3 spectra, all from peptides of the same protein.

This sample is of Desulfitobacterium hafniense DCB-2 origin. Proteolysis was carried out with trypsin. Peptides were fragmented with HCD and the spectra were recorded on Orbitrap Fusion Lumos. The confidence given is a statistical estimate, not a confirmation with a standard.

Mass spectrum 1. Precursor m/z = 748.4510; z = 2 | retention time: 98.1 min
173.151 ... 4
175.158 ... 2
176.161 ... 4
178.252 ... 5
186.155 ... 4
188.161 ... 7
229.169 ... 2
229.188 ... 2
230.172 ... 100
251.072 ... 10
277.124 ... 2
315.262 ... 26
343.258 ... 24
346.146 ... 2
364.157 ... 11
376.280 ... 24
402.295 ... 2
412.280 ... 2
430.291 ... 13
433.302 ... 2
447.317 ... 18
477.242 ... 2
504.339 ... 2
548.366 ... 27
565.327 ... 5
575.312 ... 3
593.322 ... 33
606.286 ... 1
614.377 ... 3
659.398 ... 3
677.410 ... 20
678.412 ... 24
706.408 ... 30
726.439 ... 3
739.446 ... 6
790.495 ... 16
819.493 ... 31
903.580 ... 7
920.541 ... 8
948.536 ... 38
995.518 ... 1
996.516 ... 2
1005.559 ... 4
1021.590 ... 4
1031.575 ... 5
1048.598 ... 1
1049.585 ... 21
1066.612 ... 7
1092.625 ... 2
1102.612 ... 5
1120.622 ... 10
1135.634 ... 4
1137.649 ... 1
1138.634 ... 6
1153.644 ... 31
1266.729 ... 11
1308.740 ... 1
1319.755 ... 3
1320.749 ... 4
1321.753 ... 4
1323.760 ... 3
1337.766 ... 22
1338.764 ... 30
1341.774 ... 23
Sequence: (tmt)-ISM(diox)LLETAK(tmt)
ID confidence: 0.90
Next best: none found
Peaks accounted for:
230.172  intact tag
251.072  int. SM(diox)
277.124  int. M(diox)L
315.262  a1
343.258  b1
346.146  int. SM(diox)L-H2O
364.157  int. SM(diox)L
376.280  y1
402.295  a2
412.280  b2-H2O
430.291  b2
447.317  y2
477.242  int. SM(diox)LL
548.366  y3
565.327  a3
575.312  b3-H2O
593.322  b3
659.398  y4-H2O
677.410  y4
678.412  a4
706.408  b4
739.446  prec-H2O++
790.495  y5
819.493  b5
903.580  y6
920.541  a6
948.536  b6
1021.590  a7
1031.575  b7-H2O
1048.598  y7-H2O
1049.585  b7
1066.612  y7
1092.625  a8
1102.612  b8-H2O
1120.622  b8
1135.634  y8-H2O
1153.644  y8

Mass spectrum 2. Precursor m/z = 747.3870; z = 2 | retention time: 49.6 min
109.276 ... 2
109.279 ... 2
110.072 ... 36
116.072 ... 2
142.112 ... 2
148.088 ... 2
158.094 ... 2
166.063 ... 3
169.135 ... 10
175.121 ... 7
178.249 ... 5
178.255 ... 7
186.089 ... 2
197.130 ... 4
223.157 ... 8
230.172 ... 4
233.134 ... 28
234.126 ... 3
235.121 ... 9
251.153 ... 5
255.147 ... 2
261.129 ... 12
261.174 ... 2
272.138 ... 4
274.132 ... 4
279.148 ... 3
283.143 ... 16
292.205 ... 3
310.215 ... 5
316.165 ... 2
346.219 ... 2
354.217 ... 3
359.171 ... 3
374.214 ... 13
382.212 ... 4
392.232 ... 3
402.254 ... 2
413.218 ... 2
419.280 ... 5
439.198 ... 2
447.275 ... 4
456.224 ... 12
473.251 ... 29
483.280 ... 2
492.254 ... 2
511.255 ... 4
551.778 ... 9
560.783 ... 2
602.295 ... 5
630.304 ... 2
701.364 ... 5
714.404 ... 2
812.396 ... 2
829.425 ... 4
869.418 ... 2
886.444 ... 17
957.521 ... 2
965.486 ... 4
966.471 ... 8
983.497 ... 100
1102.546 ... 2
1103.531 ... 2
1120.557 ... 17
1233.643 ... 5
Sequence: M(ox)IIHPGQVEPSNR
ID confidence: 0.99
Next best: none found
Peaks accounted for:
110.072  Imm-H
158.094  y1-NH3
175.121  y1
186.089  int. GQ
197.130  b2-CH4SO
223.157  int. IH-CO
233.134  a2
235.121  int. HP
251.153  int. IH
261.129  b2
272.138  y2-NH3
283.143  int. PGQ
310.215  b3-CH4SO
346.219  a3
359.171  y3-NH3
374.214  b3
382.212  int. PGQV
447.275  b4-CH4SO
456.224  y4-NH3
473.251  y4
492.254  y9++
511.255  int. PGQVE
551.778  y10-H2O++
560.783  y10++
602.295  y5
701.364  y6
812.396  y7-NH3
829.425  y7
869.418  y8-NH3
886.444  y8
957.521  b9-CH4SO
965.486  y9-H2O
966.471  y9-NH3
983.497  y9
1102.546  y10-H2O
1103.531  y10-NH3
1120.557  y10
1233.643  y11

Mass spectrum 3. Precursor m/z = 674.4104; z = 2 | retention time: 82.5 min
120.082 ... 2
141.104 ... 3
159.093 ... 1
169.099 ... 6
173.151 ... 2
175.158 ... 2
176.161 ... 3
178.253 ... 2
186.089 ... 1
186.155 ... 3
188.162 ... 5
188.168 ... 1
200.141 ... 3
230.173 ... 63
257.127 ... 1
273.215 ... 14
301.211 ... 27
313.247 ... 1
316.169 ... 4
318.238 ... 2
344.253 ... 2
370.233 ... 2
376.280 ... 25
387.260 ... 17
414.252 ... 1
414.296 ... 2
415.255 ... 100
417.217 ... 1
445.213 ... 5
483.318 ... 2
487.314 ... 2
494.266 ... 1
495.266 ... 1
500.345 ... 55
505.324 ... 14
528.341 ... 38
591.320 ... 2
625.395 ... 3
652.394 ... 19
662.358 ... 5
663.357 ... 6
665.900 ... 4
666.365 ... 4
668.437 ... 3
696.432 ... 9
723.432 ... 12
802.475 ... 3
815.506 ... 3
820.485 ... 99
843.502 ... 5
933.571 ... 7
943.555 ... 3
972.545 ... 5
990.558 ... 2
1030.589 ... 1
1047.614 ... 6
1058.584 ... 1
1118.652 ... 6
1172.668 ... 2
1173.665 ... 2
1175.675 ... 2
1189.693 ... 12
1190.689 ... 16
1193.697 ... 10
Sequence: (tmt)-ANIPAFEK(tmt)
ID confidence: 0.99
Next best: none found
Peaks accounted for:
120.082  Imm-F
141.104  int. PA-CO
169.099  int. PA
230.173  intact tag
273.215  a1
301.211  b1
316.169  int. PAF
376.280  y1
387.260  a2
415.255  b2
445.213  int. PAFE
487.314  y2-H2O
500.345  a3
505.324  y2
528.341  b3
625.395  b4
652.394  y3
665.900  prec-NH3++
668.437  a5
696.432  b5
723.432  y4
802.475  y5-H2O
815.506  a6
820.485  y5
843.502  b6
933.571  y6
972.545  b7
1030.589  y7-NH3
1047.614  y7

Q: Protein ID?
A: Citryl-CoA lyase (Dhaf_3086, B8G048).

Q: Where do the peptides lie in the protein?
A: ISMLLETAK (124-132), ANIPAFEK (199-206), MIIHPGQVEPSNR (220-232).

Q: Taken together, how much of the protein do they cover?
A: Sequence coverage: 30/295 residues, 10%.